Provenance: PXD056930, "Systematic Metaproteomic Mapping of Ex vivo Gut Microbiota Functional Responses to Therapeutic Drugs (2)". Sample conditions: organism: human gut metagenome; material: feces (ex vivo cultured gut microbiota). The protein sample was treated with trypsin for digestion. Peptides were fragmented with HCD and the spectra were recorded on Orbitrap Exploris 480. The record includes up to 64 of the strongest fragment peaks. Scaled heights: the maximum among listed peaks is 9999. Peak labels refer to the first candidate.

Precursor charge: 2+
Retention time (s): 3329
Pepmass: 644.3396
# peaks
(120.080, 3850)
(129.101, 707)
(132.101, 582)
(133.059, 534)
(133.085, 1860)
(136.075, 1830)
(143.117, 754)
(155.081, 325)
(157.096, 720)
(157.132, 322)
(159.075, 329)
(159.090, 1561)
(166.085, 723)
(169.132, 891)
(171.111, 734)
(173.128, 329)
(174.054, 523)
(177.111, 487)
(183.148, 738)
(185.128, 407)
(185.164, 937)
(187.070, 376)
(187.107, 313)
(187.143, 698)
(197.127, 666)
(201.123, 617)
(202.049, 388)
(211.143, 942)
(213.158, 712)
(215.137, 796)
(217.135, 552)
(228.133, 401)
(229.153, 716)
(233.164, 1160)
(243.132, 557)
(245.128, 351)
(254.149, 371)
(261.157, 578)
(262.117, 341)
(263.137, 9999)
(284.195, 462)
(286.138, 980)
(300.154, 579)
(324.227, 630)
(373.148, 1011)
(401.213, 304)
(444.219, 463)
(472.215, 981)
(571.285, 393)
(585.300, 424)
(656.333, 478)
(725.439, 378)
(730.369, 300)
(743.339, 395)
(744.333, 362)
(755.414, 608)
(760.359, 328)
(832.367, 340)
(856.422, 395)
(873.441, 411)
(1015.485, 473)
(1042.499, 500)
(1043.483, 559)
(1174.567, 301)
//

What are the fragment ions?
166.085 = y(1), 263.137 = y(2), 157.096 = b(2), 286.138 = b(3), 472.215 = b(4), 571.285 = b(5), 245.128 = y(2)-H2O, 129.101 = a(2), 444.219 = a(4), 228.133 = AVG internal, 284.195 = VLA internal, 373.148 = GEW internal, 120.080 = immonium F, 159.090 = immonium W

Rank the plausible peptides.
- VGEWVLAVGNPF	firm

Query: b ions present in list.
b2, b3, b4 and b5.